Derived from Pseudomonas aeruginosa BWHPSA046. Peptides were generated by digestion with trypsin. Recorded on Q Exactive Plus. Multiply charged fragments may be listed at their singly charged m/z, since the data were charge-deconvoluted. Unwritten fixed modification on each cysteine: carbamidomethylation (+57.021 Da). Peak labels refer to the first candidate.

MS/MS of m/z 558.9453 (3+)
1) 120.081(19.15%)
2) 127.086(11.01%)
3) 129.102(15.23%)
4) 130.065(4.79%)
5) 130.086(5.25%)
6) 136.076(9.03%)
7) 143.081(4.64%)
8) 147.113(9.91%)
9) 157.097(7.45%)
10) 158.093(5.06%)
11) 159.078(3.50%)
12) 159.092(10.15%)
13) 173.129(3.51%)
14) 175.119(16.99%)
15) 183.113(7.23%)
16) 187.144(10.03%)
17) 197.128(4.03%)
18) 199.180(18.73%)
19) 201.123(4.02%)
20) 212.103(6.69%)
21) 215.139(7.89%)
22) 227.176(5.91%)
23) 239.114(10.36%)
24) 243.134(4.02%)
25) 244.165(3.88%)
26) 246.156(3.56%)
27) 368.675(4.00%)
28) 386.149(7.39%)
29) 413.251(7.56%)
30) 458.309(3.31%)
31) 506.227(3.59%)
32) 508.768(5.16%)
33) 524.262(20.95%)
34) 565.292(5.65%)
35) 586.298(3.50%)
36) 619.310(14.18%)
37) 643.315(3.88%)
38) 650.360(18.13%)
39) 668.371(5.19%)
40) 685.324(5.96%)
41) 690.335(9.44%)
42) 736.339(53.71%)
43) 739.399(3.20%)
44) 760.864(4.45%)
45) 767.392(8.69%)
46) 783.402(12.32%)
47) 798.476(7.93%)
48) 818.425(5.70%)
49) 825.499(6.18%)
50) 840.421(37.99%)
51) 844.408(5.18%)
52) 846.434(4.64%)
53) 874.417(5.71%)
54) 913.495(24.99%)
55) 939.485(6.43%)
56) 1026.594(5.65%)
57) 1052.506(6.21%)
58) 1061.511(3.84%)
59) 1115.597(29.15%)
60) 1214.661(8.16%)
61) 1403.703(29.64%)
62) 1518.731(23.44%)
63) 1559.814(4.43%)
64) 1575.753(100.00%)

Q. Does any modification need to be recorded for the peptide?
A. No, there is none to report.

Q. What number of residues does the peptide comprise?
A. Length: 14 residues.

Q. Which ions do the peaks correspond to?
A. 175.119 -> y1+ +R; 524.262 -> y3+ +YW; 736.339 -> y5+ +PD; 368.675 -> y5++; 1061.511 -> y8+ +PLD; 1403.703 -> y11+ +SVR; 1518.731 -> y12+ +D; 1575.753 -> y13+ +G; 157.097 -> b2+ +VG; 939.485 -> b9+; 158.093 -> y1-NH3+; 129.102 -> a2+; 136.076 -> imm Y; 159.092 -> imm W

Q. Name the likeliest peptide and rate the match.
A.
* VGDSVRPLDPDYWR: 99%

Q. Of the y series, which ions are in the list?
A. y1, y3, y5, y8, y11, y12 and y13.

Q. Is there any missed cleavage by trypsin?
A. It has none.

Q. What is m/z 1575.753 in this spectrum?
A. m/z 1575.753 is due to y13+, that is, the last 13 residues (GDSVRPLDPDYWR), charge 1+.

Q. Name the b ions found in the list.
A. b2 and b9.